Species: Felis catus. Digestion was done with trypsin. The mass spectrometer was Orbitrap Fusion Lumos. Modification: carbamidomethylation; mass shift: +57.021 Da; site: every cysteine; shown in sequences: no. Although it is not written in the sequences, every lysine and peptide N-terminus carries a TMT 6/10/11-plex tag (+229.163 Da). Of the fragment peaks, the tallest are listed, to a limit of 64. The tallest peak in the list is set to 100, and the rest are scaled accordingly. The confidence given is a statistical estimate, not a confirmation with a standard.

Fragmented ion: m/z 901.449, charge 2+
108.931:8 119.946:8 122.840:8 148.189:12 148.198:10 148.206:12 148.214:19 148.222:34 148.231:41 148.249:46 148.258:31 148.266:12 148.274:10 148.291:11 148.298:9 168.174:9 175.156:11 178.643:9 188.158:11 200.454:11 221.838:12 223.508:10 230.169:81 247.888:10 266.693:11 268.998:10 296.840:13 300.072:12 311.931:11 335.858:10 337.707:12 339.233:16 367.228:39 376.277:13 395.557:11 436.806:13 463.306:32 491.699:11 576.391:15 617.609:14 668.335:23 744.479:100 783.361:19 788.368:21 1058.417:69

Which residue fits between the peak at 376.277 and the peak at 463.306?
Taking the difference yields 87.029, in agreement with serine (S), residue mass 87.032.

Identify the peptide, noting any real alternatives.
{"HWDDCDPALSK": 0.99}

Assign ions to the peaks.
230.169 → intact tag
339.233 → a1
367.228 → b1
376.277 → y1
463.306 → y2
576.391 → y3
668.335 → b3
744.479 → y5
783.361 → b4
1058.417 → b6

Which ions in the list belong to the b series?
b1, b3, b4 and b6.

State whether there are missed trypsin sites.
No site was missed.

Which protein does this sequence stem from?
Histidine-rich glycoprotein (HRG, A0ABI7ZG80), residues 102 to 112.

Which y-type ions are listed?
y1, y2, y3 and y5.